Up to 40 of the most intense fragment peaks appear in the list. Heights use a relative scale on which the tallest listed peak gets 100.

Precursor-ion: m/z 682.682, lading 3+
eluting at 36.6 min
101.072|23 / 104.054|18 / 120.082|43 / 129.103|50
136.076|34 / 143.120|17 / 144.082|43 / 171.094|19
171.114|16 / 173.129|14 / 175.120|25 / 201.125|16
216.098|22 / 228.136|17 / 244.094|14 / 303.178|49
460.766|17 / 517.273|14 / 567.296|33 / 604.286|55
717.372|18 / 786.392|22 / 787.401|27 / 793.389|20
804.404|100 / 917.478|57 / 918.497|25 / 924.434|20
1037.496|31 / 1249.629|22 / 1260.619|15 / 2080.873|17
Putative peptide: INQDTTISQQLSLWDQR
Match probability: 70%
Lower-ranked matches: INQDTTISQQISLWDQR (prob. 30%)
Mass alone cannot separate the I and L versions.
Fragment ions under the best match: 101.072 is imm. Q | 175.120 is y1+ | 228.136 is b2+ | 303.178 is y2+ | 604.286 is y4+ | 717.372 is y5+ | 786.392 is b7+ | 804.404 is y6+ | 917.478 is y7+

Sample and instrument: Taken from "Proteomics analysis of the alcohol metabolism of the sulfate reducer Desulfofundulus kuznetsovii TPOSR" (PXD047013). Origin (species): Desulfofundulus sp. TPOSR. The proteins were cleaved with trypsin. Which instrument and fragmentation? Orbitrap Exploris 480 and HCD.